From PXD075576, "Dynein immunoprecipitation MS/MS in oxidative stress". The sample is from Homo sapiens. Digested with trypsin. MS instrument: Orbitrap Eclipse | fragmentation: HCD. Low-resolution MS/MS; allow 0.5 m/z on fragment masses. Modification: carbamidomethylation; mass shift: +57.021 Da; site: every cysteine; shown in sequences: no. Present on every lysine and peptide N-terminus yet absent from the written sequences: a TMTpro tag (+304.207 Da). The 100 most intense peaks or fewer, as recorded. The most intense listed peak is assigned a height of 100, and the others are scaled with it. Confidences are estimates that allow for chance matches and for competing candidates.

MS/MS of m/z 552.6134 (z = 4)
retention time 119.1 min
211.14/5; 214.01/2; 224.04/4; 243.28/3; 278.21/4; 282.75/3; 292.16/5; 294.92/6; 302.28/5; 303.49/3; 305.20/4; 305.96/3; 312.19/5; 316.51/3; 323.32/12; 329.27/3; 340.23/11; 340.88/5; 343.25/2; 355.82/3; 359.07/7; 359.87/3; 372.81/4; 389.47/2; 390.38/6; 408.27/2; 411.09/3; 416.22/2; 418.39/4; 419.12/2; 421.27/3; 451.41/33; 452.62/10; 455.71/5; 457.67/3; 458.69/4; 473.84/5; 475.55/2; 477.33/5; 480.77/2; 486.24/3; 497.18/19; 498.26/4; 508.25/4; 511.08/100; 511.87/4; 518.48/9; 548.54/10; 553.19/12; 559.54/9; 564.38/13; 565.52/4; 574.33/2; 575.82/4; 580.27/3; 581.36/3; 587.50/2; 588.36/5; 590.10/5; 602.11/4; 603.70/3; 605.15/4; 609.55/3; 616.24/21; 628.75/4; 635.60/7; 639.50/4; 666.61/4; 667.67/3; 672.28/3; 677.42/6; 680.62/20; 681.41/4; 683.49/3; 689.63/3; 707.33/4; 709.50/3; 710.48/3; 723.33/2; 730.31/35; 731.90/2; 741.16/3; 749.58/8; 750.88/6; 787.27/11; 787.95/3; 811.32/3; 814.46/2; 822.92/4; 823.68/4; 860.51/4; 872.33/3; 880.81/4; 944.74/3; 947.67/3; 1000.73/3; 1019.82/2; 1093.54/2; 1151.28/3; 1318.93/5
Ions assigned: 451.41 (y1) | 564.38 (y2) | 635.60 (y3) | 749.58 (y4) | 418.39 (b1) | 588.36 (b3) | 511.08 (b4^2) | 559.54 (b5^2) | 616.24 (b6^2) | 680.62 (b7^2) | 730.31 (b8^2) | 787.27 (b9^2) | 390.38 (a1) | 548.54 (precursor-18^4) | 565.52 (y2 M+1)
Candidates:
- LGLKPLEVNAIK	confident
Modifications: only the fixed ones
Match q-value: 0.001
Species: Homo sapiens
Observed mass: 2206.424 Da
Residues the ladder does not order: G2-L3